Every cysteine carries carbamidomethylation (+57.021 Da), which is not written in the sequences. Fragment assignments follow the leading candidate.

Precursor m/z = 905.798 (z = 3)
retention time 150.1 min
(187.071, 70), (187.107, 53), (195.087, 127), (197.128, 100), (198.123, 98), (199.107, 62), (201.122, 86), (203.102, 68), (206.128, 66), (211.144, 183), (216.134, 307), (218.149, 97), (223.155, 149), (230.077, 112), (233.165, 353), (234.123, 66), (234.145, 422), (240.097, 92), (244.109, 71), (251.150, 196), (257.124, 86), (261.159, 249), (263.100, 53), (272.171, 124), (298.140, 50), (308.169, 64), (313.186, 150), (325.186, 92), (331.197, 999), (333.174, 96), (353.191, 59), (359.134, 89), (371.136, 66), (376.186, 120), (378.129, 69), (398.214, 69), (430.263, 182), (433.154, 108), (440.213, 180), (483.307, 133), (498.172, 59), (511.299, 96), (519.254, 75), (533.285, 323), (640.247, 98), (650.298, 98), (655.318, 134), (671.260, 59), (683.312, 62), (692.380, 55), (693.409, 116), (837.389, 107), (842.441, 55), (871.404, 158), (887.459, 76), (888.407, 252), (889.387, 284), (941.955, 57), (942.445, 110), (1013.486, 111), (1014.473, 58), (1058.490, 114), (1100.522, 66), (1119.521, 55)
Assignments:
* 331.197 = y3
* 234.145 = y2
* 233.165 = a2
* 216.134 = y2-H2O
* 261.159 = b2
* 430.263 = y4
* 440.213 = int(PLND)
* 871.404 = b8
* 313.186 = y3-H2O
* 483.307 = a4
* 376.186 = int(LFD)
* 1013.486 = b10
* 942.445 = b9
* 511.299 = b4
* 325.186 = int(PLN)
* 359.134 = int(DGW)
* 887.459 = y16^2
* 1100.522 = b11
* 308.169 = int(LHG)
* 683.312 = int(PLNDGW)
Hits:
1) LFLHGGMDAASKPLNDGWLFDVPSK	probable, 90%
PTMs: none
Chemical formula: C125H187N31O35S
Matched intensity: 47%
Precursor neutral mass: 2714.372 Da
Stretches of unproven order: L1-F2, L3-H4, G5-D8, K12-D21, S24-K25

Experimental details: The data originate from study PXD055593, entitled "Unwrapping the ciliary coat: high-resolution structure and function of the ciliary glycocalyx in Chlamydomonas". organism=Chlamydomonas reinhardtii. Conditions of this sample: strain: M32; genotype: wild type; material: isolated cilia. The digesting enzyme was trypsin. The instrument was Q Exactive HF, and the fragmentation method was HCD.